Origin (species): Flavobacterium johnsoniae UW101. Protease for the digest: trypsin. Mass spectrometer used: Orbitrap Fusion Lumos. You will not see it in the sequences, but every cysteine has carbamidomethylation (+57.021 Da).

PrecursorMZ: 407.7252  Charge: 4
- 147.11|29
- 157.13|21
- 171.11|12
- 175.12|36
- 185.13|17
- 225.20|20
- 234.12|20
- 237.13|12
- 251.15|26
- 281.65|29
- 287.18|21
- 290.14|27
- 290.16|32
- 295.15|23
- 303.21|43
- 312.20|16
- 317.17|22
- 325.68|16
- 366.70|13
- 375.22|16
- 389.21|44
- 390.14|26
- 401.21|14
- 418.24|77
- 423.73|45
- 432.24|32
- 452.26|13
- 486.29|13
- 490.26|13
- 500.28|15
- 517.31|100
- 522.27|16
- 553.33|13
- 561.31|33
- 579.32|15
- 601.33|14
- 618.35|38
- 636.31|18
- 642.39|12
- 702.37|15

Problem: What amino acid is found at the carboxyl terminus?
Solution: K, lysine.

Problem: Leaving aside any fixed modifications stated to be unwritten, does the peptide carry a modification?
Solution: None.

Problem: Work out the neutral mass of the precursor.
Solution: 1626.872 Da, the result of (m/z minus 1.00728) times 4.

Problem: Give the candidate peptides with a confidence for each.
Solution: KVDVHAVNFTVDRK (prob. 99%)

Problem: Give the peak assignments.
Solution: 147.11 [y1]; 303.21 [y2]; 418.24 [y3]; 517.31 [y4]; 618.35 [y5]; 579.32 [b5]; 290.16 [b5^2+]; 325.68 [b6^2+]; 375.22 [b7^2+]; 432.24 [b8^2+]; 401.21 [y3-NH3]; 500.28 [y4-NH3]; 601.33 [y5-NH3]; 561.31 [b5-H2O]; 281.65 [b5-NH3^2+]; 317.17 [b6-NH3^2+]; 366.70 [b7-NH3^2+]; 423.73 [b8-NH3^2+]; 171.11 [AV internal]; 237.13 [VH internal]

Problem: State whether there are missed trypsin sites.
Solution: The sequence shows 2: after K1 and R13.